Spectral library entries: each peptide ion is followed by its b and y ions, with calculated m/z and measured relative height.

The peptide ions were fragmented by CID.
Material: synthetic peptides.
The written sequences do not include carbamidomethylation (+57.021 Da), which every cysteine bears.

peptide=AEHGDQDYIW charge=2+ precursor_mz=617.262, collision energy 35
201.087  1 [b(2)+], 205.097  25 [y(1)+],
255.601  1 [b(5)++], 318.181  12 [y(2)+],
338.146  1 [b(3)+], 377.144  1 [b(7)++],
395.167  3 [b(4)+], 458.675  6 [b(8)++],
481.245  3 [y(3)+], 510.194  5 [b(5)+],
515.217  36 [b(9)++], 517.222  3 [y(8)++],
596.271  9 [y(4)+], 638.253  2 [b(6)+],
724.330  2 [y(5)+], 753.280  5 [b(7)+],
839.357  1 [y(6)+], 896.378  2 [y(7)+],
916.343  24 [b(8)+], 1029.427  100 [b(9)+],
1033.437  4 [y(8)+]

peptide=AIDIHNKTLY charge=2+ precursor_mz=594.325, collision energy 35
182.081  3 [y(1)+], 185.128  4 [b(2)+],
295.165  7 [y(2)+], 300.155  15 [b(3)+],
332.674  1 [b(6)++], 388.208  5 [y(6)++],
396.213  4 [y(3)+], 396.722  4 [b(7)++],
413.239  13 [b(4)+], 444.751  12 [y(7)++],
447.246  18 [b(8)++], 502.264  30 [y(8)++],
503.788  100 [b(9)++], 524.308  3 [y(4)+],
550.298  12 [b(5)+], 638.351  15 [y(5)+],
664.341  6 [b(6)+], 775.410  25 [y(6)+],
792.436  15 [b(7)+], 888.494  5 [y(7)+],
893.484  15 [b(8)+], 1003.521  9 [y(8)+],
1006.568  9 [b(9)+], 1116.605  1 [y(9)+]

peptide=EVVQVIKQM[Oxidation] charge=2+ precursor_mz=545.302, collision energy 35
166.053  5 [y(1)+], 229.118  14 [b(2)+],
268.149  1 [y(4)++], 294.112  15 [y(2)+],
317.683  1 [y(5)++], 328.187  11 [b(3)+],
381.713  13 [y(6)++], 422.207  100 [y(3)+],
431.247  42 [y(7)++], 456.245  14 [b(4)+],
462.779  3 [b(8)++], 535.291  92 [y(4)+],
555.314  23 [b(5)+], 634.359  48 [y(5)+],
668.398  39 [b(6)+], 762.418  32 [y(6)+],
796.493  12 [b(7)+], 861.486  15 [y(7)+],
924.551  17 [b(8)+]

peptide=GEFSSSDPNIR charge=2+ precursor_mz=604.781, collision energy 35
175.119  2 [y(1)+], 187.071  5 [b(2)+],
288.203  2 [y(2)+], 334.140  19 [b(3)+],
351.182  1 [y(6)++], 394.698  1 [y(7)++],
402.246  2 [y(3)+], 421.172  24 [b(4)+],
438.215  1 [y(8)++], 499.299  100 [y(4)+],
508.204  17 [b(5)+], 511.749  87 [y(9)++],
576.270  3 [y(10)++], 614.326  36 [y(5)+],
701.358  64 [y(6)+], 710.263  47 [b(7)+],
788.390  53 [y(7)+], 807.316  1 [b(8)+],
875.422  53 [y(8)+], 921.358  3 [b(9)+],
1022.490  11 [y(9)+], 1034.443  12 [b(10)+]

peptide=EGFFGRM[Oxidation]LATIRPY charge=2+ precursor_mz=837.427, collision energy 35
279.134  9 [y(2)+], 334.140  1 [b(3)+],
417.248  1 [y(7)++], 421.187  1 [b(7)++],
435.235  9 [y(3)+], 477.729  1 [b(8)++],
481.208  1 [b(4)+], 490.765  1 [y(8)++],
513.247  1 [b(9)++], 538.230  1 [b(5)+],
548.319  8 [y(4)+], 563.771  2 [b(10)++],
568.816  1 [y(9)++], 597.327  4 [y(10)++],
620.313  1 [b(11)++], 649.367  11 [y(5)+],
670.861  2 [y(11)++], 694.331  11 [b(6)+],
698.364  62 [b(12)++], 720.404  10 [y(6)+],
744.395  4 [y(12)++], 746.890  15 [b(13)++],
772.906  100 [y(13)++], 833.488  1 [y(7)+],
841.366  1 [b(7)+], 954.450  2 [b(8)+],
980.523  9 [y(8)+], 1025.487  5 [b(9)+],
1126.535  5 [b(10)+], 1136.625  1 [y(9)+],
1193.646  1 [y(10)+], 1239.619  6 [b(11)+],
1340.714  1 [y(11)+], 1395.720  1 [b(12)+]

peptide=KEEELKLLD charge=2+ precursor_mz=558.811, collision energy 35
247.129  24 [y(2)+], 258.145  7 [b(2)+],
301.200  1 [y(5)++], 315.161  1 [b(5)++],
360.213  9 [y(3)+], 379.208  1 [b(6)++],
387.187  6 [b(3)+], 430.242  1 [y(7)++],
435.750  31 [b(7)++], 488.308  18 [y(4)+],
492.292  100 [b(8)++], 494.763  2 [y(8)++],
516.230  13 [b(4)+], 601.392  21 [y(5)+],
629.314  47 [b(5)+], 730.435  9 [y(6)+],
757.409  66 [b(6)+], 859.477  31 [y(7)+],
870.493  57 [b(7)+], 983.577  3 [b(8)+],
988.520  52 [y(8)+]

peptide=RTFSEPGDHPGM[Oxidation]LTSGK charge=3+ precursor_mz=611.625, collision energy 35
203.116  1 [b(3)++], 204.134  3 [y(2)+],
246.632  1 [b(4)++], 253.153  1 [y(5)++],
258.156  1 [b(2)+], 291.166  7 [y(3)+],
311.153  1 [b(5)++], 355.181  1 [y(7)++],
359.680  1 [b(6)++], 388.190  1 [b(7)++],
392.214  6 [y(4)+], 403.707  31 [y(8)++],
405.224  3 [b(3)+], 445.704  1 [b(8)++],
472.237  31 [y(9)++], 492.257  10 [b(4)+],
505.298  16 [y(5)+], 514.233  50 [b(9)++],
529.750  9 [y(10)++], 558.261  5 [y(11)++],
562.760  6 [b(10)++], 606.788  1 [y(12)++],
621.299  92 [b(5)+], 652.333  5 [y(6)+],
664.788  10 [b(12)++], 671.309  1 [y(13)++],
709.355  13 [y(7)+], 714.825  1 [y(14)++],
718.352  2 [b(6)+], 721.330  8 [b(13)++],
771.854  7 [b(14)++], 775.373  7 [b(7)+],
788.359  9 [y(15)++], 806.408  100 [y(8)+],
815.370  4 [b(15)++], 838.883  5 [y(16)++],
843.881  12 [b(16)++], 890.400  73 [b(8)+],
943.467  4 [y(9)+], 1027.459  24 [b(9)+],
1058.494  1 [y(10)+], 1115.515  1 [y(11)+],
1124.512  1 [b(10)+], 1212.568  1 [y(12)+],
1328.569  1 [b(12)+], 1428.642  1 [y(14)+]

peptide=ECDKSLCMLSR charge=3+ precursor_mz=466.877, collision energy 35
175.119  7 [y(1)+], 188.121  3 [y(3)++],
253.641  15 [y(4)++], 262.151  35 [y(2)+],
267.105  1 [b(4)++], 290.081  3 [b(2)+],
333.657  59 [y(5)++], 367.163  6 [b(6)++],
375.235  70 [y(3)+], 390.199  8 [y(6)++],
405.107  3 [b(3)+], 447.178  7 [b(7)++],
497.762  14 [y(8)++], 506.276  100 [y(4)+],
512.698  5 [b(8)++], 533.202  1 [b(4)+],
555.276  41 [y(9)++], 569.240  9 [b(9)++],
612.757  4 [b(10)++], 620.234  3 [b(5)+],
635.291  4 [y(10)++], 666.306  57 [y(5)+],
733.319  3 [b(6)+], 779.390  1 [y(6)+],
866.422  1 [y(7)+], 893.349  1 [b(7)+],
994.517  1 [y(8)+], 1024.390  1 [b(8)+]

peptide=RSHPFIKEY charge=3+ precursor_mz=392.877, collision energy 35
122.574  1 [b(2)++], 182.081  8 [y(1)+],
191.103  3 [b(3)++], 244.140  1 [b(2)+],
311.124  1 [y(2)+], 313.164  4 [b(5)++],
350.189  1 [y(5)++], 369.706  2 [b(6)++],
381.199  76 [b(3)+], 398.716  100 [y(6)++],
433.753  5 [b(7)++], 439.219  3 [y(3)+],
467.245  1 [y(7)++], 478.252  1 [b(4)+],
498.275  18 [b(8)++], 510.761  1 [y(8)++],
552.303  17 [y(4)+], 625.320  1 [b(5)+],
699.371  8 [y(5)+], 738.405  4 [b(6)+],
796.424  2 [y(6)+], 866.500  1 [b(7)+],
933.483  1 [y(7)+], 1020.515  1 [y(8)+]

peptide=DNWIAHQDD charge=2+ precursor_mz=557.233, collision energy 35
230.077  22 [b(2)+], 249.072  5 [y(2)+],
293.117  1 [y(5)++], 349.659  1 [y(6)++],
369.172  1 [b(6)++], 377.130  7 [y(3)+],
416.156  56 [b(3)+], 433.201  2 [b(7)++],
442.698  22 [y(7)++], 490.715  61 [b(8)++],
499.720  7 [y(8)++], 514.189  39 [y(4)+],
529.241  47 [b(4)+], 585.226  100 [y(5)+],
600.278  17 [b(5)+], 698.310  75 [y(6)+],
737.337  9 [b(6)+], 865.395  9 [b(7)+],
884.390  45 [y(7)+], 980.422  8 [b(8)+],
998.433  1 [y(8)+]

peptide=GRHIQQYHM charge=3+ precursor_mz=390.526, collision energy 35
150.058  22 [y(1)+], 176.098  3 [b(3)++],
214.130  9 [b(2)+], 232.640  10 [b(4)++],
287.117  13 [y(2)+], 289.623  3 [y(4)++],
296.669  45 [b(5)++], 351.189  65 [b(3)+],
353.652  20 [y(5)++], 360.699  20 [b(6)++],
410.195  27 [y(6)++], 442.230  28 [b(7)++],
450.181  13 [y(3)+], 464.273  27 [b(4)+],
478.724  4 [y(7)++], 510.760  100 [b(8)++],
556.775  4 [y(8)++], 578.239  26 [y(4)+],
592.331  5 [b(5)+], 706.298  10 [y(5)+],
720.390  4 [b(6)+], 819.382  1 [y(6)+],
883.453  12 [b(7)+]

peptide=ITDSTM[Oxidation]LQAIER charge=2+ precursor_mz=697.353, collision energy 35
215.139  6 [b(2)+], 304.162  45 [y(2)+],
330.166  7 [b(3)+], 365.216  1 [y(6)++],
417.198  45 [b(4)+], 417.246  45 [y(3)+],
438.734  2 [y(7)++], 488.283  100 [y(4)+],
489.258  27 [y(8)++], 518.246  4 [b(5)+],
532.774  3 [y(9)++], 590.287  24 [y(10)++],
616.341  67 [y(5)+], 640.811  35 [y(11)++],
665.281  52 [b(6)+], 729.425  58 [y(6)+],
778.365  15 [b(7)+], 876.461  45 [y(7)+],
906.424  28 [b(8)+], 977.461  43 [b(9)+],
977.508  43 [y(8)+], 1064.541  27 [y(9)+],
1090.545  23 [b(10)+], 1179.567  50 [y(10)+],
1219.588  10 [b(11)+], 1280.615  4 [y(11)+]